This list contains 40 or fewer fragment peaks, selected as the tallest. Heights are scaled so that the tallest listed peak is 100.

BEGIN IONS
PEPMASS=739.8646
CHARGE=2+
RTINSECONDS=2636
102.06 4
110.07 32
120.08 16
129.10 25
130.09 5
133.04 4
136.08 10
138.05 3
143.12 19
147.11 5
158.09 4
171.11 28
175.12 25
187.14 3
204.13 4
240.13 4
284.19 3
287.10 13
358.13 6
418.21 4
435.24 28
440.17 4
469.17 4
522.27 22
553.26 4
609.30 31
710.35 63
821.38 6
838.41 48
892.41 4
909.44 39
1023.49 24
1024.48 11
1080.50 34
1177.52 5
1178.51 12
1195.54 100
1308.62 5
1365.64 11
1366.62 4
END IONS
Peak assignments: y1 at 175.12 | y3 at 435.24 | y4 at 522.27 | y5 at 609.30 | y6 at 710.35 | y7 at 838.41 | y8 at 909.44 | y9 at 1023.49 | y10 at 1080.50 | y11 at 1195.54 | y12 at 1308.62 | y13 at 1365.64 | b2 at 171.11 | b3 at 284.19 | y1-NH3 at 158.09 | y3-NH3 at 418.21 | y7-NH3 at 821.38 | y8-NH3 at 892.41 | y11-H2O at 1177.52 | y11-NH3 at 1178.51 | b6-NH3 at 553.26 | a2 at 143.12 | int. N(+0.98)GN at 287.10 | int. N(+0.98)GNA at 358.13 | immonium Y at 136.08
Best candidate: IGIN(+0.98)GNAQTSSPYR
Match probability: 99%
Explained intensity: 81%
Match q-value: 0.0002
Protein's organism: Dreissena polymorpha
Precursor neutral mass: 1477.715 Da
Residues whose order the peaks leave open: P12-Y13

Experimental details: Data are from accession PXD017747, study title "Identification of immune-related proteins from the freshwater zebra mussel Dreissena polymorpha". Species sampled: Dreissena polymorpha. The digesting enzyme was trypsin. Measured on Q Exactive HF.